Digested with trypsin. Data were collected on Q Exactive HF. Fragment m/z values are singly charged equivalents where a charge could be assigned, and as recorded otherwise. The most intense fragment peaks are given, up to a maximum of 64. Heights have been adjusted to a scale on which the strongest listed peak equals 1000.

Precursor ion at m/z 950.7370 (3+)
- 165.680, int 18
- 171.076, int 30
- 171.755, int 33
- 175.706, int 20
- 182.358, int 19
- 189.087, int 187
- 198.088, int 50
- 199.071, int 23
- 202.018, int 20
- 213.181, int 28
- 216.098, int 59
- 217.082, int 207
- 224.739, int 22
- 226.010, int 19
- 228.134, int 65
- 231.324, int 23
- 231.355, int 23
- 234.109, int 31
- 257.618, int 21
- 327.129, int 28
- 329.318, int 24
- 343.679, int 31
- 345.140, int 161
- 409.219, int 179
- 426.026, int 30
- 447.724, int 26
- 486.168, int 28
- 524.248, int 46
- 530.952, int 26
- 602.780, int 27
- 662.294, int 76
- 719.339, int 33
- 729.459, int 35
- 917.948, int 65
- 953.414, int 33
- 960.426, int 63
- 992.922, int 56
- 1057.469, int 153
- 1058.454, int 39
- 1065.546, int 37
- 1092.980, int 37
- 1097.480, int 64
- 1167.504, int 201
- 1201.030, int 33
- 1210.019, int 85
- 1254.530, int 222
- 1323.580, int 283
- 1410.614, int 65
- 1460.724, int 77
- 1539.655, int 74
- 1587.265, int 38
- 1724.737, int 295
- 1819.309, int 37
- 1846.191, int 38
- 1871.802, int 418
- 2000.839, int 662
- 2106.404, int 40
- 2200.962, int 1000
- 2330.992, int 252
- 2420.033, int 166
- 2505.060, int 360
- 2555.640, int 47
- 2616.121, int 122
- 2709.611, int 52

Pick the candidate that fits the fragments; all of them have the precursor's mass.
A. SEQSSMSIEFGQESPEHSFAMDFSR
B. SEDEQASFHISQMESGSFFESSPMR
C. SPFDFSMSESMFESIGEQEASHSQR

Option A: SEQSSMSIEFGQESPEHSFAMDFSR. Count the b and y ions that match: 16 for A, 1 for B and 0 for C.

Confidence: 99%
Explained peaks: [(189.087, "a2"), (198.088, "internal QS-H2O"), (199.071, "b2-H2O"), (216.098, "internal QS"), (217.082, "b2"), (327.129, "b3-H2O"), (345.140, "b3"), (409.219, "y3"), (524.248, "y4"), (662.294, "y11 2+"), (960.426, "y8"), (1057.469, "y18 2+"), (1097.480, "y9"), (1210.019, "y21 2+"), (1323.580, "y11"), (1410.614, "y12"), (1539.655, "y13"), (1724.737, "y15"), (1871.802, "y16"), (2000.839, "y17"), (2200.962, "y19"), (2616.121, "y23-H2O")]